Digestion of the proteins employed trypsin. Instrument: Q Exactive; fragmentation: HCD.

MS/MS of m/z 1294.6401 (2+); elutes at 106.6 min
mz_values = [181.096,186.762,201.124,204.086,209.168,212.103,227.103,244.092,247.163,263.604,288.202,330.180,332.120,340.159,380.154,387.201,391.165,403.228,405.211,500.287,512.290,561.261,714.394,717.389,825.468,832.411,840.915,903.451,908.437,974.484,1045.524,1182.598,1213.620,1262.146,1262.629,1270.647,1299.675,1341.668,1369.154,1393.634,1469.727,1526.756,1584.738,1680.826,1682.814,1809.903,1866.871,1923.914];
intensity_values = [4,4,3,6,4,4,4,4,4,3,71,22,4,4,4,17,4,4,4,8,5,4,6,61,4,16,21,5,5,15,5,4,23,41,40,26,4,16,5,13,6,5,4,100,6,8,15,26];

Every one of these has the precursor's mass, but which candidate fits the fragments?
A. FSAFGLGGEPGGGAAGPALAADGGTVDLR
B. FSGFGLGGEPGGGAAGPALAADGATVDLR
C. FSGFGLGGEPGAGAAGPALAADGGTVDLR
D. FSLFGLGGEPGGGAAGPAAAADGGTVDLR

FSLFGLGGEPGGGAAGPAAAADGGTVDLR, labeled D.

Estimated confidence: 99%
Peaks accounted for: 1680.83 = y20, 288.20 = y2, 717.39 = y7, 1270.65 = y14, 1923.91 = y23, 1213.62 = y13, 330.18 = b3-H2O, 840.92 = y20(2+), 832.41 = y8, 1341.67 = y15, 974.48 = y10, 1866.87 = y22, 1469.73 = y17, 908.44 = b9, 1526.76 = y18, 1045.52 = y11, 903.45 = y9, 403.23 = y3, 244.09 = GGE internal, 340.16 = PGGGA internal, 212.10 = PGG internal, 227.10 = EP internal, 405.21 = SLFG internal, 201.12 = SL internal